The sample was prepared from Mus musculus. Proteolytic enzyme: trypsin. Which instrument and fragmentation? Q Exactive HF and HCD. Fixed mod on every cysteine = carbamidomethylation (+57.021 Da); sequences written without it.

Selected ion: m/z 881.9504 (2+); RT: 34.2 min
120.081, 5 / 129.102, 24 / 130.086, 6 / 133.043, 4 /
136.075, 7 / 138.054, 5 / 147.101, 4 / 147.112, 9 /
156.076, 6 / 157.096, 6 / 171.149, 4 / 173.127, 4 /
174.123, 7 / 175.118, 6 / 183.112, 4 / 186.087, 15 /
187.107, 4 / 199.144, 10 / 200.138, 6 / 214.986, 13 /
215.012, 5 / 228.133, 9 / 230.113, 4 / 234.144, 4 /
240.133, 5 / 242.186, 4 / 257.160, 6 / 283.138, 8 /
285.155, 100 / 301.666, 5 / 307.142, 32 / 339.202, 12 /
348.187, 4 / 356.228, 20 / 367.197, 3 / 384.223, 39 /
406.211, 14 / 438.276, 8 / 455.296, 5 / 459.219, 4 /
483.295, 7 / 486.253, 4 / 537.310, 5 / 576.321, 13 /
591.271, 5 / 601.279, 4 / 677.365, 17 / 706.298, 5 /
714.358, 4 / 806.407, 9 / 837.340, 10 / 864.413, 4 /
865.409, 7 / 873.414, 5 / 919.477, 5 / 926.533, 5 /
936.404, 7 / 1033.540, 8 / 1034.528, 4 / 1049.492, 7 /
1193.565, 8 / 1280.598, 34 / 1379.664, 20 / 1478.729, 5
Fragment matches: 129.102 = a2, 130.086 = y1-NH3, 133.043 = imm. C(cam), 147.112 = y1, 157.096 = b2, 171.149 = VV-CO internal, 186.087 = GQ internal, 187.107 = VS internal, 199.144 = VV internal, 200.138 = QV-CO internal, 228.133 = QV internal, 257.160 = a3, 285.155 = b3, 307.142 = y2, 356.228 = a4, 367.197 = b4-NH3, 384.223 = b4, 406.211 = y3, 455.296 = a5, 483.295 = b5, 576.321 = y5, 677.365 = y6, 806.407 = y7, 1033.540 = y9, 1193.565 = y10, 1280.598 = y11, 1379.664 = y12, 1478.729 = y13
Best candidate: VGQVVSCNLETGLVCK
Confidence in the match: 90%
PTMs: only the fixed ones; Elemental formula: C73H127N21O25S2; Error: +6.2 ppm; Cleavages seen: 12 of 15; Observed mass: 1761.886 Da